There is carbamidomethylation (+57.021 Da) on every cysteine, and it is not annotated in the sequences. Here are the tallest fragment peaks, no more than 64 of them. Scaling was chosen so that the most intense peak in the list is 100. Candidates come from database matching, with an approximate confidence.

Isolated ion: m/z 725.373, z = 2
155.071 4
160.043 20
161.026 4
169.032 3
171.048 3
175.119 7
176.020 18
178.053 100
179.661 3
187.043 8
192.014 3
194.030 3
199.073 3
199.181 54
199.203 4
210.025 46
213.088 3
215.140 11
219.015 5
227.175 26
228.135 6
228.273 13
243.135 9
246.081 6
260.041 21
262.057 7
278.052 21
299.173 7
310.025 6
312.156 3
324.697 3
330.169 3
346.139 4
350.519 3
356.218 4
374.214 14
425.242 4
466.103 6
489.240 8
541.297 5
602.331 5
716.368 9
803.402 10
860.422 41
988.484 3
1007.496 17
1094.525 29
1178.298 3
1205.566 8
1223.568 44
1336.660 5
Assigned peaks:
- y1+, 175.119
- a2+, 199.181
- int IE-CO, 215.140
- b2+, 227.175
- int NI, 228.135
- int IE, 243.135
- int IES-H2O, 312.156
- int IES, 330.169
- b3+, 356.218
- y3+, 374.214
- b4-H2O+, 425.242
- y4+, 489.240
- y5+, 602.331
- y6+, 716.368
- y7+, 803.402
- y8+, 860.422
- y9+, 1007.496
- y10+, 1094.525
- y11-H2O+, 1205.566
- y11+, 1223.568
- y12+, 1336.660
Top candidate: IIESFGSNIDQAR, 99%
Formula: C62H100N18O22 | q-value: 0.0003

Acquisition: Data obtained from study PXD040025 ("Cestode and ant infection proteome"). The material is from Temnothorax nylanderi. The study asks how the cestode Anomotaenia brevis changes its ant intermediate host Temnothorax nylanderi, which lives longer and changes behaviour and colour when infected. Haemolymph proteomes of infected ants and uninfected ants were compared to find parasite-secreted proteins and shifts in host proteins. Digestion was done with trypsin. Acquired on Q Exactive HF with HCD.